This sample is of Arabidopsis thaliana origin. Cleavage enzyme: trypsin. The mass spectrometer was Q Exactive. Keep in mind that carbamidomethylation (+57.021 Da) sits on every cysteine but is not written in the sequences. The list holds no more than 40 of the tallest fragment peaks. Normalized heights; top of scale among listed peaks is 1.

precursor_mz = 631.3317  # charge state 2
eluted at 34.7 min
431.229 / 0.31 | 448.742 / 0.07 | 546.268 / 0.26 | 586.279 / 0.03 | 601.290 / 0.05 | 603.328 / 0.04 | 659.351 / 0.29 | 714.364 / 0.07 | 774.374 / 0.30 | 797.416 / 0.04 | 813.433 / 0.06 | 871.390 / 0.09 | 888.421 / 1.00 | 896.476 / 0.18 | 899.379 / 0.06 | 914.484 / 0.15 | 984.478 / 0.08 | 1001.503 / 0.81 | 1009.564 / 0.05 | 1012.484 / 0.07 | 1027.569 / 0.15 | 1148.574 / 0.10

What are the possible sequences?
LFINDLDAGAGR
Chance of being right: 99%

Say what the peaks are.
546.268 y6, 659.351 y7, 774.374 y8, 871.390 y9-NH3, 888.421 y9, 984.478 y10-NH3, 1001.503 y10, 1148.574 y11

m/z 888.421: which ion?
The ion observed at m/z 888.421 is y9. It represents the last 9 residues (NDLDAGAGR), charge 1+.

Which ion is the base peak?
The peak at m/z 888.421 is the ion y9, which here means the last 9 residues (NDLDAGAGR), charge 1+.

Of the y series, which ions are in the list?
y6, y7, y8, y9, y10 and y11.

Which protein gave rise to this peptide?
Ribulose bisphosphate carboxylase/oxygenase activase, chloroplastic (RCA, P10896), residues 225 to 236 (other genes whose proteins hold it: 1).